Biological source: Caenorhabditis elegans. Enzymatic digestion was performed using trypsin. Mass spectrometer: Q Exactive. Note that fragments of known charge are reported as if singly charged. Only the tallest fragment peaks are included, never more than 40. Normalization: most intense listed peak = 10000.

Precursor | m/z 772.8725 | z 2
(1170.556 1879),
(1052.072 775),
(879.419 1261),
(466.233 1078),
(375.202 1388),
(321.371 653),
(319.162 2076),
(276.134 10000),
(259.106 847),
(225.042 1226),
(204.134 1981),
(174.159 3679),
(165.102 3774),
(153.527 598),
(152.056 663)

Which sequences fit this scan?
FQVYQAVQDFN(deam)GK (99%)

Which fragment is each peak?
y2: 204.134
y3: 319.162
y4: 466.233
y8: 879.419
y10: 1170.556
b2: 276.134
b3: 375.202
b2-NH3: 259.106

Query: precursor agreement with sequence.
From the calculated m/z, 772.8726, an error of -0.2 ppm follows.

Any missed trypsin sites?
None present.

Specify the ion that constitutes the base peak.
Assignment for m/z 276.134: b2, i.e. the first 2 residues (FQ), charge 1+.

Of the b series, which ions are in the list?
b2 and b3.